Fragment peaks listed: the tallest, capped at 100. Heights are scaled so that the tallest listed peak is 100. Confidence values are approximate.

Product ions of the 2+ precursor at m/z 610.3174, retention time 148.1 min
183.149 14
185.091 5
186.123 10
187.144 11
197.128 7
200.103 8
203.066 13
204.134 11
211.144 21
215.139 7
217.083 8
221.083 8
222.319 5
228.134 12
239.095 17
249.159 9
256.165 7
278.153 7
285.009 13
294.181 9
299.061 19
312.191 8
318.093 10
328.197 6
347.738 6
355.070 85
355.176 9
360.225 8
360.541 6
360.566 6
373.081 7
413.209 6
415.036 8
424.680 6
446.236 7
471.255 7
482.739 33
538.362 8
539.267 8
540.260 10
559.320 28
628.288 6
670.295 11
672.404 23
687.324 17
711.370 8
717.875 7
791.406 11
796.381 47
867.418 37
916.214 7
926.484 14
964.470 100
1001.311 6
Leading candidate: AALPAWANFMK
Confidence: 99%
Lower-ranked matches: none found
Formula: C58H86N14O13S
Matched intensity: 35%
Bonds covered: 5 of 10
Source protein: Penicillin-binding protein 1 (ponA, Q8KFZ4)
Neutral mass: 1218.620 Da
Fragment ions:
y(8)	964.470
y(6)	796.381
y(7)	867.418
y(8)²⁺	482.739
PAWANF internal	687.324
PAWAN internal	540.260
PAW internal	355.176
y(4)	539.267
y(2)	278.153
b(3)	256.165

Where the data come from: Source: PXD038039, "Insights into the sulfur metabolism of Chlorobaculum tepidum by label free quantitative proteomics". Organism(s): Chlorobaculum tepidum TLS. Sample conditions: material: whole cell lysate; time: 40 hours post incubation. Peptides were produced with trypsin as the protease. Method used for fragmentation: HCD.